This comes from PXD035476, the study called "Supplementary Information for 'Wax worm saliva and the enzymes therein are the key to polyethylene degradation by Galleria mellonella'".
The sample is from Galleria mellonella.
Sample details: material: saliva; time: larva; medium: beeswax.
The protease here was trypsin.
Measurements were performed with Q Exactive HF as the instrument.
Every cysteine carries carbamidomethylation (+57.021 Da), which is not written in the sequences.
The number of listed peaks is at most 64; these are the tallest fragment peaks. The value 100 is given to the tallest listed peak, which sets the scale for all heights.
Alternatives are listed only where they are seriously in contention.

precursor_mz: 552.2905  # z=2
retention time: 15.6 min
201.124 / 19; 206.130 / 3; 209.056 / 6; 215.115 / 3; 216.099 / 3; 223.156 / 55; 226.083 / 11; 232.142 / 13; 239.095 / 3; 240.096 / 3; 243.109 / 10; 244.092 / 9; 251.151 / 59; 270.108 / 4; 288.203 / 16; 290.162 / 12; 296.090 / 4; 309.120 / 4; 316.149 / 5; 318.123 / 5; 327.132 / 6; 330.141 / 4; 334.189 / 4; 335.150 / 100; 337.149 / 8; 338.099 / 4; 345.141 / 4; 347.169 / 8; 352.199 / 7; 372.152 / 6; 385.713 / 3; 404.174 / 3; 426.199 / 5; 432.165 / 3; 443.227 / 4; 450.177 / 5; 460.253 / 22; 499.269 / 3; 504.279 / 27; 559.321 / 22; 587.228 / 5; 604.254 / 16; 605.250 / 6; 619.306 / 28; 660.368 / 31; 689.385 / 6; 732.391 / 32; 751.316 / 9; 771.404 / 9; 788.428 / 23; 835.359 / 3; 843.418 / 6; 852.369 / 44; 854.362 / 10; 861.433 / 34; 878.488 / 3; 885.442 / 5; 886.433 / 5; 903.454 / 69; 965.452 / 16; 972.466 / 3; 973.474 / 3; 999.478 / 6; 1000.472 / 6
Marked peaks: no ion series assigned
Sequences that fit: not identified
Neutral mass: 1102.566 Da